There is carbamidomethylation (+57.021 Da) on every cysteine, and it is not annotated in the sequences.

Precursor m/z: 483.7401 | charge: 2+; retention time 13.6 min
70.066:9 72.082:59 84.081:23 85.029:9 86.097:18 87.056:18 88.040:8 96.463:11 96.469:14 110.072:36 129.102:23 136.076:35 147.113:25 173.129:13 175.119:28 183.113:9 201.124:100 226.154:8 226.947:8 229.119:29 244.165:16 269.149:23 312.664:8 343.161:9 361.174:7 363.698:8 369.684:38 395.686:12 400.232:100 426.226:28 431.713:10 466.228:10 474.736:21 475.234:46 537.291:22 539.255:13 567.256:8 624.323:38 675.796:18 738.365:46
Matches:
1) DLNSHPQR [almost certain]
Modified residues: none
Calculated mass: 965.4679 Da
Bonds covered: 6 of 7
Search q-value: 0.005
Order not fixed by the main ion series: P6-Q7
Peak annotations: 70.066 (Imm-P), 86.097 (Imm-L/I), 87.056 (Imm-N), 88.040 (a1), 110.072 (Imm-H), 175.119 (y1), 201.124 (a2), 229.119 (b2), 269.149 (y4(2+)), 312.664 (y5(2+)), 343.161 (b3), 361.174 (y6-NH3(2+)), 369.684 (y6(2+)), 400.232 (y3), 426.226 (y7(2+)), 474.736 (parent-H2O(2+)), 537.291 (y4), 539.255 (a5), 567.256 (b5), 624.323 (y5), 738.365 (y6)

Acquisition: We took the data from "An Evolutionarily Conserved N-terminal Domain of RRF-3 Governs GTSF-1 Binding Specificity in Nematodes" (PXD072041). Organisms in this study: Caenorhabditis briggsae and Pristionchus pacificus. The sample: material: whole animals (gravid adults); genotype: wild type; treatment: IgG control (rabbit IgG); time: adult; extract: immunoprecipitation. Protease for the digest: trypsin. These are HCD spectra acquired on Q Exactive Plus.